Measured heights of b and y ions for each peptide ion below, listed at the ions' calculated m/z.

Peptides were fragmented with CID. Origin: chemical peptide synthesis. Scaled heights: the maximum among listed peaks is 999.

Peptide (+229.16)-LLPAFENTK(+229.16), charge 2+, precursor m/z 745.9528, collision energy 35
343.254 390 b1
376.276 40 y1
456.338 509 b2
477.323 40 y2
518.287 30 y7++
553.391 10 b3
574.829 50 y8++
591.366 110 y3
624.428 50 b4
720.409 60 y4
771.497 30 b5
867.477 70 y5
900.539 60 b6
938.514 40 y6
1014.582 20 b7
1035.567 999 y7
1115.630 20 b8
1148.651 190 y8

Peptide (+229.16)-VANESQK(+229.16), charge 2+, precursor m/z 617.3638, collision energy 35
329.239 542 b1
360.708 29 y4++
376.276 599 y1
400.276 457 b2
453.248 86 y6++
504.334 285 y2
514.319 400 b3
591.366 970 y3
643.361 514 b4
720.409 200 y4
730.393 143 b5
834.452 485 y5
858.452 228 b6
905.489 999 y6

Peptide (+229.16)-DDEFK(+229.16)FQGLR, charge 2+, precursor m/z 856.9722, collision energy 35
345.224 110 y3
460.224 250 b2
473.283 30 y4
489.308 20 y6++
547.300 20 b5++
562.843 110 y7++
589.267 90 b3
620.352 100 y5
627.364 639 y8++
684.864 999 b7++
713.374 110 b8++
736.335 20 b4
769.916 210 b9++
977.609 50 y6
1093.593 60 b5
1124.678 140 y7
1240.661 30 b6
1253.720 210 y8
1368.747 130 y9
1425.741 20 b8
1538.826 100 b9

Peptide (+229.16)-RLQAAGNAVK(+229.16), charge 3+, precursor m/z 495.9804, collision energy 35
188.642 20 y1++
193.639 30 b1++
250.181 20 b2++
273.694 10 y3++
314.211 140 b3++
349.729 90 b4++
359.226 30 y5++
376.276 999 y1
385.248 140 b5++
386.271 100 b1
394.745 20 y6++
413.758 120 b6++
430.264 60 y7++
470.780 979 b7++
475.344 919 y2
499.355 20 b2
506.298 410 b8++
546.381 270 y3
550.835 20 y9++
555.833 300 b9++
627.414 60 b3
660.424 70 y4
698.451 40 b4
717.446 130 y5
769.488 40 b5
788.483 70 y6
826.510 40 b6
859.520 20 y7
940.553 30 b7
1011.590 30 b8
1110.658 20 b9

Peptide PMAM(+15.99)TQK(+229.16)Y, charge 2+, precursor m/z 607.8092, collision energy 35
182.081 10 y1
229.101 70 b2
300.138 90 b3
384.726 10 y4++
447.173 100 b4
458.244 20 y5++
493.763 310 y6++
517.272 709 b7++
539.339 270 y2
548.221 999 b5
559.283 80 y7++
667.398 150 y3
676.279 70 b6
768.445 230 y4
915.481 90 y5
986.518 200 y6

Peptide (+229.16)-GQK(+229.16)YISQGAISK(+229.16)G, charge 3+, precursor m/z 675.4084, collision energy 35
287.192 20 b1
386.758 70 b3++
415.250 20 b2
433.297 110 y2
445.269 50 y7++
468.289 480 b4++
488.785 20 y8++
520.329 490 y3
524.831 400 b5++
568.347 380 b6++
626.859 110 y10++
632.377 799 b7++
633.413 400 y4
660.887 480 b8++
696.406 729 b9++
704.450 140 y5
752.948 480 b10++
761.472 500 y6
772.508 20 b3
796.464 110 b11++
805.488 110 y11++
869.517 30 y12++
889.530 260 y7
935.571 999 b4
975.093 20 b12++
976.562 320 y8
1048.656 50 b5
1089.646 60 y9
1135.688 20 b6
1252.710 20 y10
1263.746 20 b7
1391.805 10 b9
1504.889 20 b10

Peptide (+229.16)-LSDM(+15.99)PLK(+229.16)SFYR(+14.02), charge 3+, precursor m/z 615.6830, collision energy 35
189.135 20 y1
343.254 30 b1
430.286 30 b2
472.282 20 y5++
499.266 20 y3
528.824 10 y6++
545.313 859 b3
577.350 100 y7++
586.298 30 y4
630.375 30 b7++
650.868 999 y8++
673.891 20 b8++
692.349 50 b4
747.426 80 b9++
751.897 60 y10++
828.957 200 b10++
943.556 20 y5

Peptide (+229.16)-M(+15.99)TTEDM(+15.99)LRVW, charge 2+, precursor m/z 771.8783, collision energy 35
377.206 10 b1
573.351 10 y4
620.299 50 b8++
669.833 70 b9++
708.344 999 b4
720.386 140 y5
823.370 110 b5
835.413 20 y6
964.456 10 y7
970.406 10 b6
1065.503 10 y8
1166.551 10 y9